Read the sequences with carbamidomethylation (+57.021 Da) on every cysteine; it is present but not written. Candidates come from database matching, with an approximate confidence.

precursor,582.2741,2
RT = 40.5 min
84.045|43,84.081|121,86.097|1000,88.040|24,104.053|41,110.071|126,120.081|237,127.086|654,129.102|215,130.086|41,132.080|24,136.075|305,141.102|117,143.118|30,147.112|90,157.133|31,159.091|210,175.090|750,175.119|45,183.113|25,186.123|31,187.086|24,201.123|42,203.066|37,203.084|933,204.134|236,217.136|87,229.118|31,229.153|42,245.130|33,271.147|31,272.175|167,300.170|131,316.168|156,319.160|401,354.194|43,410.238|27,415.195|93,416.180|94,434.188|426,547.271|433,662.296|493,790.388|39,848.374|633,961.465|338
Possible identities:
#1 AMLWDLN[Deamidated]DGK (confidence 99%)
Modified residues: deamidation on N7
Formula: C51H78N12O17S
Mass error: +0.7 ppm
Explained intensity: 79%
Cleavages seen: 8 of 9
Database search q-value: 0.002
Observed mass: 1162.534 Da
Fragment assignments:
K-NH3 immonium	84.08
L/I immonium	86.10
D immonium	88.04
M immonium	104.05
y1-H2O+	129.10
y1-NH3+	130.09
y1+	147.11
W immonium	159.09
a2+	175.09
y2-H2O+	186.12
internal DL-CO	201.12
b2+	203.08
y2+	204.13
internal ML-CO	217.14
internal DL	229.12
internal ML	245.13
internal LW-CO	272.18
internal LW	300.17
b3+	316.17
y3+	319.16
internal LWD	415.20
y4-H2O+	416.18
y4+	434.19
y5+	547.27
y6+	662.30
y7+	848.37
y8+	961.47

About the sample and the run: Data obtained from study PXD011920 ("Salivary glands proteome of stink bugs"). Recorded for this sample: material: salivary glands (mature females); extract: soluble protein, trypsin digest. Digestion protease: trypsin. Run on Q Exactive Plus.